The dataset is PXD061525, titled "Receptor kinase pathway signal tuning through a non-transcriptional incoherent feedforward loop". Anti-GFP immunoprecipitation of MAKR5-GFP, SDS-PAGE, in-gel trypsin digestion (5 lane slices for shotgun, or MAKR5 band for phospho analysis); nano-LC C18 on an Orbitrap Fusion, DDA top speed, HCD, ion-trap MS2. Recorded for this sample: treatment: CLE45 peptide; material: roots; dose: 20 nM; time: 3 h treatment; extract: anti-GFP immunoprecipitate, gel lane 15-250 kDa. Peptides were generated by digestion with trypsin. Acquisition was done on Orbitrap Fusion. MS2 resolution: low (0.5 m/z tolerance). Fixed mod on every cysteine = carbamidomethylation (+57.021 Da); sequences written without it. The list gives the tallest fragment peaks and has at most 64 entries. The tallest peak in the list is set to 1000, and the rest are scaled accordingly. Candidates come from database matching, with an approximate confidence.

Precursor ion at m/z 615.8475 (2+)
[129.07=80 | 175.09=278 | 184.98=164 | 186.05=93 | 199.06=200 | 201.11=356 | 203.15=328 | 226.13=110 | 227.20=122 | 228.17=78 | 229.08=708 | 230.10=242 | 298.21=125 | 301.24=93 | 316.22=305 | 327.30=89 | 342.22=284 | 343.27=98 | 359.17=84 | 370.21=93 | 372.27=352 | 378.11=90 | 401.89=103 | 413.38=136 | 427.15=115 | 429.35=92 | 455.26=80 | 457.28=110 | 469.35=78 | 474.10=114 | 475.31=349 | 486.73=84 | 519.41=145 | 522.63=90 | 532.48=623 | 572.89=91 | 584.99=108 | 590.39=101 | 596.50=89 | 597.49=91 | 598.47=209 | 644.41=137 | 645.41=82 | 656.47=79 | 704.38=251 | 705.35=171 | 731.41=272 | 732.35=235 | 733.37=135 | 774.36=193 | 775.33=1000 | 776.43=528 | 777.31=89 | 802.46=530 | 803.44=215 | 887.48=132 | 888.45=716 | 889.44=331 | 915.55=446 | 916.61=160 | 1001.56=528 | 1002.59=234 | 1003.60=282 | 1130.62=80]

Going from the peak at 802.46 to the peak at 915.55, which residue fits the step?
The distance between the peaks is 113.09, which fits the residue mass of leucine or isoleucine (L/I), 113.08.

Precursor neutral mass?
1229.680 Da, i.e. (m/z − 1.00728) × 2.

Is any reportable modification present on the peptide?
The answer is no.

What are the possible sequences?
  MALLASSGKPQK	almost certain, 99%

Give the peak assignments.
y1-H2O 129.07 | a2 175.09 | b2 203.15 | b3-H2O 298.21 | b3 316.22 | y3 372.27 | y8^2 401.89 | b4 429.35 | y6 644.41 | b7-H2O 656.47 | y7 or b8 731.41 | y8 802.46 | y8 13C 803.44 | y9 915.55 | y9 13C 916.61

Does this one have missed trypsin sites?
Count: 0.

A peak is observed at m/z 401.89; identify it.
That peak, m/z 401.89, is y8^2: the last 8 residues (ASSGKPQK), charge 2+.